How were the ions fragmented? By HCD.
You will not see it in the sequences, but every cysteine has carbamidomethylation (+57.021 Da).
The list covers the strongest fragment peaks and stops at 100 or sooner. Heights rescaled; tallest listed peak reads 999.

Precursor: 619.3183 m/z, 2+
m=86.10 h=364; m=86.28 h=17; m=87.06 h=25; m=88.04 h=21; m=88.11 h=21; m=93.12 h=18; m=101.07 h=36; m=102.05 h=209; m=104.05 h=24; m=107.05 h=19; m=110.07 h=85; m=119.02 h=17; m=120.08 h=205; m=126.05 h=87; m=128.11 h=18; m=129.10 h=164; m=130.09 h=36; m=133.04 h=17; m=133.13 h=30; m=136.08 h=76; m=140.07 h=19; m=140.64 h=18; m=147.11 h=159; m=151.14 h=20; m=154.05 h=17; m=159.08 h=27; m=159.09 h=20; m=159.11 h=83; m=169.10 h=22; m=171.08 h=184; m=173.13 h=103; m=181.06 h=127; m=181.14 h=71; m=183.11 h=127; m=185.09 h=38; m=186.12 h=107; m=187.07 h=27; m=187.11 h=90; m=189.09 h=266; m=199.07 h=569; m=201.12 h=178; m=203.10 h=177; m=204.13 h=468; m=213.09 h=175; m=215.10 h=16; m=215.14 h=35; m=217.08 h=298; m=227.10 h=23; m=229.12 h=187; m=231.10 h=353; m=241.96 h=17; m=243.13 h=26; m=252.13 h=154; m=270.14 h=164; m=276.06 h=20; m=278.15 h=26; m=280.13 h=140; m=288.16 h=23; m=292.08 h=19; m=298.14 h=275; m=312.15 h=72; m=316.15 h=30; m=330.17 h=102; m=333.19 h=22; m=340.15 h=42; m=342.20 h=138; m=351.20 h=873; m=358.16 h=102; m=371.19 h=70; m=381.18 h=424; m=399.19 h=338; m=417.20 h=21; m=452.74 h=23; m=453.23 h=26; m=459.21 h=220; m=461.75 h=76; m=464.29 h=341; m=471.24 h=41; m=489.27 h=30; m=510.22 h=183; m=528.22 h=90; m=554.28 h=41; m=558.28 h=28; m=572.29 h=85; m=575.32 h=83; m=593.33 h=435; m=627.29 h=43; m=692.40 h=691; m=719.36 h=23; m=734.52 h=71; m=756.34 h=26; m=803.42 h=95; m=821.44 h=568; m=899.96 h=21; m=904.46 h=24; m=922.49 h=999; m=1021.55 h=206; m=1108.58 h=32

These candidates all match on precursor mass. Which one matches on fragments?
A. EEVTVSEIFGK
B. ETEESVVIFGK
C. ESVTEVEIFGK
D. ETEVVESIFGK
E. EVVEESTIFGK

Answer: C

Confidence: very high
Peaks accounted for: y8 922.49; y3 351.20; y6 692.40; b2-H2O 199.07; y7 821.44; y2 204.13; y5 593.33; imm(L/I) 86.10; int. TE 231.10; y4 464.29; b4-H2O 399.19; b2 217.08; b3-H2O 298.14; a2 189.09; int. TEVE 459.21; a1 102.05; y9 1021.55; imm(F) 120.08; int. EV 229.12; int. VT 201.12; int. TE-CO 203.10; int. TE-H2O 213.09; y1-H2O 129.10; y1 147.11; int. VEI 342.20; int. VT-H2O 183.11; y2-H2O 186.12; int. VT-CO 173.13; int. VTE 330.17; int. EVE 358.16; y7-H2O 803.42; y2-NH3 187.11; b5-H2O 528.22; y5-H2O 575.32; y8²⁺ 461.75; int. VTE-H2O 312.15; b6-H2O 627.29; int. EVE-H2O 340.15; int. EVEI 471.24; y1-NH3 130.09; int. EI-CO 215.14; y10 1108.58; b3 316.15; int. VEIF 489.27; y8-NH3²⁺ 453.23; int. EI 243.13; b7-H2O 756.34; y8-H2O²⁺ 452.74; a3 288.16; y3-H2O 333.19; b4 417.20